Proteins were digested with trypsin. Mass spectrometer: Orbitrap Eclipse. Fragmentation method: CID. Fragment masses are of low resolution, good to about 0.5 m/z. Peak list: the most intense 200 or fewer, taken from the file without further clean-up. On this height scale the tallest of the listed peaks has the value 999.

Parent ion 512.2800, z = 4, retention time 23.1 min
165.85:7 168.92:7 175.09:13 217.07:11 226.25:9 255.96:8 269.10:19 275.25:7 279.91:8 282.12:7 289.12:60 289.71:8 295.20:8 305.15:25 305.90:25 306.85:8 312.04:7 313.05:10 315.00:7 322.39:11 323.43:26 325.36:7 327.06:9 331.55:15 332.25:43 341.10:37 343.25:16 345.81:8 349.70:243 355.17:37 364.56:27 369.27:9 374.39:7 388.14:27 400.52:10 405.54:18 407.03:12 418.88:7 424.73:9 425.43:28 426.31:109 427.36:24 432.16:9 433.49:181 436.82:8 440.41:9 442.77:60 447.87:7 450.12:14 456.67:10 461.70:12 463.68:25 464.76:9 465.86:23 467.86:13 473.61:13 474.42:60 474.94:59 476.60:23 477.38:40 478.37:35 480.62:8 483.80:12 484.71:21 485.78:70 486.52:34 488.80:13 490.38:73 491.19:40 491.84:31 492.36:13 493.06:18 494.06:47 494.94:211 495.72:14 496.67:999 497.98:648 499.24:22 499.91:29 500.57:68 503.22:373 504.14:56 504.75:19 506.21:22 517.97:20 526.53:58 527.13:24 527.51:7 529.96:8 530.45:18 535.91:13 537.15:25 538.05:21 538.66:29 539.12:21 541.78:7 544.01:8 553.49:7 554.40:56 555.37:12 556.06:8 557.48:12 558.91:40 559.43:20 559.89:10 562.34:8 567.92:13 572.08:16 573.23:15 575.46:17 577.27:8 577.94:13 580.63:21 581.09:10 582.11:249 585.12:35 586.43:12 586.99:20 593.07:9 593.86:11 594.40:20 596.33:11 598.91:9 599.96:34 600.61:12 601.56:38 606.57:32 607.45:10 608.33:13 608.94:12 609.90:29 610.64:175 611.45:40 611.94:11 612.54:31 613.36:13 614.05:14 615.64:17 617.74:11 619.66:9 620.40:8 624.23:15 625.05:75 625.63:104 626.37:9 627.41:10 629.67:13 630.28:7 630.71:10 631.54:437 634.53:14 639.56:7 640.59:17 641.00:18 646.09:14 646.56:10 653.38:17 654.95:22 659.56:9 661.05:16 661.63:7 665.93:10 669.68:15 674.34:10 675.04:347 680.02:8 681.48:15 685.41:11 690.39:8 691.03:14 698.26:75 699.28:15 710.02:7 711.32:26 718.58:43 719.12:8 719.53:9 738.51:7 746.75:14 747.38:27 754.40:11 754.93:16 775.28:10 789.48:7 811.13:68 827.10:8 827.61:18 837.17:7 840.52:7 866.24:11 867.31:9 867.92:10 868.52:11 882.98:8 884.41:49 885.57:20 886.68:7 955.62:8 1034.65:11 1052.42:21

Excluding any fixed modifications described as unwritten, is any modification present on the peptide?
Yes, record a TMTpro tag on the N-terminus and a TMTpro tag on K2.

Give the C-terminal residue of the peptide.
R, arginine.

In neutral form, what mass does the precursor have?
Applying (m/z − 1.00728) × 4 yields 2045.091 Da.

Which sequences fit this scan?
* [+304.2071]-QK[+304.2071]EPAGESGQHNR	confident

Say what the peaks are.
289.12 is y2, 349.70 is y6²⁺, 426.31 is y3, 427.36 is y3 iso1, 433.49 is b1 or b2²⁺, 442.77 is y8²⁺, 497.98 is b3²⁺, 554.40 is y4, 555.37 is y4 iso1, 582.11 is b5²⁺, 610.64 is b6²⁺, 675.04 is b7²⁺, 698.26 is y6, 699.28 is y6 iso1, 884.41 is y8, 885.57 is y8 iso1, 1052.42 is y10

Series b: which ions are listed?
b3, b5, b6 and b7.

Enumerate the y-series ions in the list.
y2, y3, y4, y6, y8 and y10.

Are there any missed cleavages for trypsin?
The chain stayed uncut after K2, which makes 1.

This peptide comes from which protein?
Rho GTPase-activating protein 24 (Arhgap24, Q8C4V1), residues 515 to 527.